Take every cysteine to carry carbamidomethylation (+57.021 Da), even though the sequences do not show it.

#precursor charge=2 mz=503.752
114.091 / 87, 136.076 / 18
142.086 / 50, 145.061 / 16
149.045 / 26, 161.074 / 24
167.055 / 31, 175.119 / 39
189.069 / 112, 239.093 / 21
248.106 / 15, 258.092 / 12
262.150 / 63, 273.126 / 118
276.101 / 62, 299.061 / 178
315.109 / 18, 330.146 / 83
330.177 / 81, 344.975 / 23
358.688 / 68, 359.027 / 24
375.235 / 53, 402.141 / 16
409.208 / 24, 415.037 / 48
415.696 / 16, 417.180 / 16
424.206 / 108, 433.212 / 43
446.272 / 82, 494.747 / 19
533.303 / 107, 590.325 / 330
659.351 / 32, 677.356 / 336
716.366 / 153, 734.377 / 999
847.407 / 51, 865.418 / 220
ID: [Acetyl]-VMGSGSALSR, 0.99
Mods: acetylation on the N-terminus | Calculated mass: 1005.4913 Da | Share of listed intensity explained: 88% | Bonds covered: 9 of 9 | Neutral mass: 1005.489 Da
Ion assignments: 114.091 (a1) | 142.086 (b1) | 145.061 (internal-GS) | 161.074 (internal-MG-CO) | 175.119 (y1) | 189.069 (internal-MG) | 258.092 (internal-MGS-H2O) | 262.150 (y2) | 273.126 (b2) | 276.101 (internal-MGS) | 330.146 (b3) | 330.177 (y7-H2O++) | 358.688 (y8-H2O++) | 375.235 (y3) | 417.180 (b4) | 424.206 (y9-H2O++) | 433.212 (y9++) | 446.272 (y4) | 494.747 (p-H2O++) | 533.303 (y5) | 590.325 (y6) | 659.351 (y7-H2O) | 677.356 (y7) | 716.366 (y8-H2O) | 734.377 (y8) | 847.407 (y9-H2O) | 865.418 (y9)

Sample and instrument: The sample was sourced from Homo sapiens. For digestion, trypsin was used. The method of fragmentation was HCD.